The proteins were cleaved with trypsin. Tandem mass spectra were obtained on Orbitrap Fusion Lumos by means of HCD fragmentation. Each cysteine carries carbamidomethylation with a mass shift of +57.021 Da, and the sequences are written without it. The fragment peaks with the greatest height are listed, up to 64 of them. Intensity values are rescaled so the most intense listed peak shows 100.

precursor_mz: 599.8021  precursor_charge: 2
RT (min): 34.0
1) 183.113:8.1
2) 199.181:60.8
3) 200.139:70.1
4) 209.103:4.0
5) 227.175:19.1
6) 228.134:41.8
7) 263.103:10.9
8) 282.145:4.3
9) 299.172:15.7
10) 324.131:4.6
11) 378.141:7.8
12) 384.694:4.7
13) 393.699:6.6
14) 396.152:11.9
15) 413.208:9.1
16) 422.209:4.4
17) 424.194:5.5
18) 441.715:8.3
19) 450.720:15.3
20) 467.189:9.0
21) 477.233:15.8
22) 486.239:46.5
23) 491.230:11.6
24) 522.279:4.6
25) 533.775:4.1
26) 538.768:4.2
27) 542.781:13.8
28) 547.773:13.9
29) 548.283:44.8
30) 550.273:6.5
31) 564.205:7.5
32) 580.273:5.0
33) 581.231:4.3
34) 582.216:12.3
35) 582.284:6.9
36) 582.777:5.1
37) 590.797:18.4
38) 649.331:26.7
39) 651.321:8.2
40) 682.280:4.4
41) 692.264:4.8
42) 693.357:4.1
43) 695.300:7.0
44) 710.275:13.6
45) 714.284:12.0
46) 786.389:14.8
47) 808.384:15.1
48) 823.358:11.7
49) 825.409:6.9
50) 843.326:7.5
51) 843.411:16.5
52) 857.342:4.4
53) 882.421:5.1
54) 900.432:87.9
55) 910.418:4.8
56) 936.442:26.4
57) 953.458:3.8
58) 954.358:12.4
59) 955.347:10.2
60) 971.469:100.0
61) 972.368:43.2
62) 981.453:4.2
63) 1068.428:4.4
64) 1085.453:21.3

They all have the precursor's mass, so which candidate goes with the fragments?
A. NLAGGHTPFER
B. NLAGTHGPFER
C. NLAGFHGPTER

Candidate A, NLAGGHTPFER.

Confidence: confident
Interpreted peaks: 548.283 is y4, 649.331 is y5, 786.389 is y6, 393.699 is y6^2, 843.411 is y7, 422.209 is y7^2, 900.432 is y8, 450.720 is y8^2, 971.469 is y9, 486.239 is y9^2, 542.781 is y10^2, 228.134 is b2, 299.172 is b3, 550.273 is b6, 651.321 is b7, 384.694 is y6-18^2, 882.421 is y8-18, 441.715 is y8-18^2, 953.458 is y9-18, 477.233 is y9-18^2, 533.775 is y10-18^2, 282.145 is b3-17, 200.139 is a2, 522.279 is a6, 590.797 is precursor-18^2